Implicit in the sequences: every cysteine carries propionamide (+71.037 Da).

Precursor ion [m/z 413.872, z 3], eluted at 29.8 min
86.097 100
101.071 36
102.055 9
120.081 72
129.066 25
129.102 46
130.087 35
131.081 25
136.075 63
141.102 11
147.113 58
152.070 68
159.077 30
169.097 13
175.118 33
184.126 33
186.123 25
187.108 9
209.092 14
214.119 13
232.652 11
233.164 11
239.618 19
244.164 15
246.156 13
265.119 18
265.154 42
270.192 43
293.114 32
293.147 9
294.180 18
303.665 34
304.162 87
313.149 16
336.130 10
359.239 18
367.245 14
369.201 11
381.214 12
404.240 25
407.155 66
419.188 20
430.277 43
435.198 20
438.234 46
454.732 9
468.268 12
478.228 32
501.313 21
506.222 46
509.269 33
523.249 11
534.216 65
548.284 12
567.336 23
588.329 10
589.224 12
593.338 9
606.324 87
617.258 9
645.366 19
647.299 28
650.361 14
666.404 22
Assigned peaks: y1+ (147.11), y2+ (294.18), y3+ (381.21), y4+ (438.23), y5+ (509.27), y6+ (606.32), y6++ (303.67), b2+ (293.11), b3+ (407.16), b4+ (506.22), y1-H2O+ (129.10), y1-NH3+ (130.09), b5-NH3+ (617.26), a2+ (265.12), a4+ (478.23), int(PAGS) (313.15), imm(Q) (101.07), imm(E) (102.06), imm(F) (120.08), imm(Y) (136.08)
Putative peptide: YENVQPAGSFK (0.99)
Modified residues: none
Chemical formula: C56H82N14O18
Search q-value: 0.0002
From protein: L-serine deaminase (SDSL, A5PKH5)
Protein positions: 38-48
Protein's organism: Bos taurus
Measured neutral mass: 1238.594 Da
Residues whose order the peaks leave open: Y1-E2
Likely interfering peptide: RIPPEGSAALAR, charge 3, m/z 413.24; its peaks: y1+ (175.12), y2+ (246.16), b2+ (270.19), y3+ (359.24), b3+ (367.25), y4+ (430.28), y5+ (501.31), b5+ (593.34), y7+ (645.37), b6+ (650.36)

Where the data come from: The sample analysed here came from Bos taurus. Recorded for this sample: strain: German Holstein; material: kidney cortex and medulla; medium: total mixed ration, 15% crude protein. Protein digestion was performed with trypsin. Which instrument? Q Exactive HF.